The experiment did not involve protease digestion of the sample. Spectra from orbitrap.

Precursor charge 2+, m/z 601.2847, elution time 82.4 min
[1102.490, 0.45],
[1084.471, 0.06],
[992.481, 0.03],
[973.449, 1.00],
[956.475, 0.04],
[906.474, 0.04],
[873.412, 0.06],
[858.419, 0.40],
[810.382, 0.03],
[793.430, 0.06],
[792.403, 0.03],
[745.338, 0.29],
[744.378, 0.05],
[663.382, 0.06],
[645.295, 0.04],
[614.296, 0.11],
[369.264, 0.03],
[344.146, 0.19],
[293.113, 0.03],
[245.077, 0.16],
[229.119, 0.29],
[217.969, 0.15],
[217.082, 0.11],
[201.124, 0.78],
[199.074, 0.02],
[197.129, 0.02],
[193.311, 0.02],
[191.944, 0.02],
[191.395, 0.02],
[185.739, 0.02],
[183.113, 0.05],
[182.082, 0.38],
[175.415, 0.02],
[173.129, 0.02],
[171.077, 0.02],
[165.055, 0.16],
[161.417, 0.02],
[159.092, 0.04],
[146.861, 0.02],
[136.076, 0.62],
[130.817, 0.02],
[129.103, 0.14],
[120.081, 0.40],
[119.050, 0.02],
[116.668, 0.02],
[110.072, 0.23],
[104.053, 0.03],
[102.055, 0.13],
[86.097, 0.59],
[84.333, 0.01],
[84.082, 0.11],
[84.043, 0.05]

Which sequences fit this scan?
VEDLMREFY
Assignment confidence: 0.99
Runners-up: -

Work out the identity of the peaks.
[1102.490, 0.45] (y8),
[1084.471, 0.06] (y8-H2O),
[992.481, 0.03] (none),
[973.449, 1.00] (y7),
[956.475, 0.04] (none),
[906.474, 0.04] (none),
[873.412, 0.06] (b7),
[858.419, 0.40] (y6),
[810.382, 0.03] (none),
[793.430, 0.06] (none),
[792.403, 0.03] (none),
[745.338, 0.29] (y5),
[744.378, 0.05] (b6),
[663.382, 0.06] (none),
[645.295, 0.04] (none),
[614.296, 0.11] (y4),
[369.264, 0.03] (none),
[344.146, 0.19] (b3),
[293.113, 0.03] (none),
[245.077, 0.16] (int(ED)),
[229.119, 0.29] (b2),
[217.969, 0.15] (none),
[217.082, 0.11] (int(ED-CO)),
[201.124, 0.78] (a2),
[199.074, 0.02] (none),
[197.129, 0.02] (none),
[193.311, 0.02] (none),
[191.944, 0.02] (none),
[191.395, 0.02] (none),
[185.739, 0.02] (none),
[183.113, 0.05] (none),
[182.082, 0.38] (y1),
[175.415, 0.02] (none),
[173.129, 0.02] (none),
[171.077, 0.02] (none),
[165.055, 0.16] (none),
[161.417, 0.02] (none),
[159.092, 0.04] (none),
[146.861, 0.02] (none),
[136.076, 0.62] (Y immonium),
[130.817, 0.02] (none),
[129.103, 0.14] (none),
[120.081, 0.40] (F immonium),
[119.050, 0.02] (none),
[116.668, 0.02] (none),
[110.072, 0.23] (none),
[104.053, 0.03] (M immonium),
[102.055, 0.13] (E immonium),
[86.097, 0.59] (L/I immonium),
[84.333, 0.01] (none),
[84.082, 0.11] (none),
[84.043, 0.05] (E-H2O immonium)

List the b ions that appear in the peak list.
b2, b3, b6 and b7.

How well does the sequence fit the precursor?
m/z calculated: 601.2815. Resulting error: +5.3 ppm.

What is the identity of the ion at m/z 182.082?
That peak, m/z 182.082, is y1: the last residue (Y), charge 1+.

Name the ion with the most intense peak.
The signal at m/z 973.449 corresponds to y7, namely the last 7 residues (DLMREFY), charge 1+.